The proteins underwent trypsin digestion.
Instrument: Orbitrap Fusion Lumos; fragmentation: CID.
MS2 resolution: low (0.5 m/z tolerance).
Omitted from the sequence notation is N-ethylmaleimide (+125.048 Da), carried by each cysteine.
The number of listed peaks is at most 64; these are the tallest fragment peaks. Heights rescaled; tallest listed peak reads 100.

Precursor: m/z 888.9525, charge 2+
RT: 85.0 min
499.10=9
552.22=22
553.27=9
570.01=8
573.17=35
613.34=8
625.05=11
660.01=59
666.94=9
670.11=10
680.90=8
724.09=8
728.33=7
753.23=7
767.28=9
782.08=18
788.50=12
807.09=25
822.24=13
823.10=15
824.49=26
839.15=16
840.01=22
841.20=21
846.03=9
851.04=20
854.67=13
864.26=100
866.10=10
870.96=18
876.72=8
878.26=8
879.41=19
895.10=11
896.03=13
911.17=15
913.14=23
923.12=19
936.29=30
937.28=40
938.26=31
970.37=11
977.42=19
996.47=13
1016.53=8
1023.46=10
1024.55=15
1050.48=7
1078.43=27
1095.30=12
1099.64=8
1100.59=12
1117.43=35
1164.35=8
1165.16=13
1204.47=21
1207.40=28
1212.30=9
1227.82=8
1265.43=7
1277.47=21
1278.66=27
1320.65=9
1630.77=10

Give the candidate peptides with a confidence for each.
ENVNLETLGFSPETVK, very strong, 99%

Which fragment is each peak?
- y5, 573.17
- y6, 660.01
- y8, 864.26
- y9, 977.42
- y10, 1078.43
- y11, 1207.40
- y12, 1320.65
- y14^2, 767.28
- y15^2, 824.49
- b5, 570.01
- b9, 970.37
- b10, 1117.43
- b11, 1204.47
- b5-H2O, 552.22
- b15 or y15-NH3, 1630.77
- b5-H2O iso1, 553.27

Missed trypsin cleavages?
Count: 0.

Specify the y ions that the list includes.
y5, y6, y8, y9, y10, y11, y12, y14 and y15.

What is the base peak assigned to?
The peak at m/z 864.26 belongs to y8, i.e. the last 8 residues (GFSPETVK), charge 1+.